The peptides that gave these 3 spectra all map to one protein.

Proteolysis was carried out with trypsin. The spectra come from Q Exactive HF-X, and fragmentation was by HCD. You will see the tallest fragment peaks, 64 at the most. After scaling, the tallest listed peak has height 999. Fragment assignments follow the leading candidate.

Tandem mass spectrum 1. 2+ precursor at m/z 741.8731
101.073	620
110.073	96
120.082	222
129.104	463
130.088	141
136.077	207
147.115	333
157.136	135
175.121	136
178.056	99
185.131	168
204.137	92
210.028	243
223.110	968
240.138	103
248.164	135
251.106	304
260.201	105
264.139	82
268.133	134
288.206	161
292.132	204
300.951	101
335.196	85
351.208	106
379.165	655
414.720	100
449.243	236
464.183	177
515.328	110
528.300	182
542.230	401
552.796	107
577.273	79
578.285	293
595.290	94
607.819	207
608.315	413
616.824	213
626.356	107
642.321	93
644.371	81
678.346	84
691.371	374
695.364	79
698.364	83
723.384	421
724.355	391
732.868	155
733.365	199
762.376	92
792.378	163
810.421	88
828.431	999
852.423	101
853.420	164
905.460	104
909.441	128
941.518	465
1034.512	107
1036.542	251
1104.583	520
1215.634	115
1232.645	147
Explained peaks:
- Imm-Q, 101.073
- Imm-H, 110.073
- y1-H2O, 129.104
- y1-NH3, 130.088
- Imm-Y, 136.077
- y1, 147.115
- a2, 223.110
- y2, 248.164
- b2, 251.106
- int YQ-CO, 264.139
- int YQ, 292.132
- y3, 335.196
- b3, 379.165
- y7(2+), 414.720
- y4, 449.243
- b4, 542.230
- y9(2+), 552.796
- y5, 578.285
- y10-H2O(2+), 607.819
- y10-NH3(2+), 608.315
- y10(2+), 616.824
- y6, 691.371
- y11(2+), 698.364
- parent-H2O(2+), 732.868
- parent-NH3(2+), 733.365
- b6, 792.378
- y7-H2O, 810.421
- y7, 828.431
- b7, 905.460
- y8, 941.518
- b8, 1034.512
- y9, 1104.583
- y10, 1232.645
Likeliest peptide: SYQYIHLENSTK, 99%

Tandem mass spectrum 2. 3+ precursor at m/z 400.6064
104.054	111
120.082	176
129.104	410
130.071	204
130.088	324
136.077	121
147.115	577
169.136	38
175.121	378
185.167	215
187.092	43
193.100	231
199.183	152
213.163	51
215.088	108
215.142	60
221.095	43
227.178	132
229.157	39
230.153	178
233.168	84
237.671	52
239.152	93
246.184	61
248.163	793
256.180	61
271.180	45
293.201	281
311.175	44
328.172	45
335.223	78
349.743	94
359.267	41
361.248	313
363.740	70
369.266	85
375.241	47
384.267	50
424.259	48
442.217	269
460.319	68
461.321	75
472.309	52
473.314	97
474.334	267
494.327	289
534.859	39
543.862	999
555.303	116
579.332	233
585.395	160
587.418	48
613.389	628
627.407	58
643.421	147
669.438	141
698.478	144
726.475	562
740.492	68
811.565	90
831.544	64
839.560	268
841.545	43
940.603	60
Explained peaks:
- Imm-F, 120.082
- y1-H2O, 129.104
- y1-NH3, 130.088
- y1, 147.115
- a2, 185.167
- int LL-CO, 199.183
- b2, 213.163
- int IT, 215.142
- int LL, 227.178
- y4-NH3(2+), 229.157
- y2-H2O, 230.153
- y4(2+), 237.671
- y2, 248.163
- int VR, 256.180
- y3, 361.248
- b6(2+), 363.740
- b3, 369.266
- y4, 474.334
- y8(2+), 494.327
- y9-H2O(2+), 534.859
- y9(2+), 543.862
- a5, 585.395
- y5, 587.418
- b5, 613.389
- a6, 698.478
- b6, 726.475
- a7, 811.565
- y7, 831.544
- b7, 839.560
Likeliest peptide: IVRPFLLITK, 99%

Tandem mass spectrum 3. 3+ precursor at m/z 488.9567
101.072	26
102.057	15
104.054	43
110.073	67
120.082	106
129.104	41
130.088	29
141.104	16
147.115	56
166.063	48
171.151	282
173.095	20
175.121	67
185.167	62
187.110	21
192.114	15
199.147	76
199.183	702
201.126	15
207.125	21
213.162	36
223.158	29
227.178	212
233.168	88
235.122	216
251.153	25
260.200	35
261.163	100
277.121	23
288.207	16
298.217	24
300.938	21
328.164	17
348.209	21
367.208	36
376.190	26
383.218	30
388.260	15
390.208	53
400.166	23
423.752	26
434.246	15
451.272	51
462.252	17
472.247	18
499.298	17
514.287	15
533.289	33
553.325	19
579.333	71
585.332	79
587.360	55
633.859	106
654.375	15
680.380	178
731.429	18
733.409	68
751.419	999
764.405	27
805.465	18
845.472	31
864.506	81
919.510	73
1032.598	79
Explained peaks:
- Imm-Q, 101.072
- Imm-H, 110.073
- Imm-F, 120.082
- y1-H2O, 129.104
- y1-NH3, 130.088
- y1, 147.115
- a2, 171.151
- b2, 199.147
- y2, 260.200
- int AQQ, 328.164
- int PHI, 348.209
- y3, 388.260
- int PHIN, 462.252
- y4-NH3, 499.298
- int PHINA, 533.289
- y10(2+), 585.332
- y5, 587.360
- y11(2+), 633.859
- b7, 731.429
- y7, 805.465
- y8, 919.510
- y9, 1032.598
Likeliest peptide: VVPHINAFAQQIK, 99%
Another precursor seems to contribute: LIATQYLR, 2+, precursor 489.30. Ions: y1 175.121, b2 227.178, y2 288.207, b3 298.217, y3 451.272, y4 579.333, y5 680.380, y6 751.419, y7 864.506

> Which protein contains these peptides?
tRNA(Ile)-lysidine synthase (tilS, A0AB35G1N2, Leuconostoc gelidum).

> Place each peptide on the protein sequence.
IVRPFLLITK (148-157), VVPHINAFAQQIK (203-215), SYQYIHLENSTK (293-304).

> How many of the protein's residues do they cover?
Residues covered: 35; residues in the protein: 435; coverage: 8%.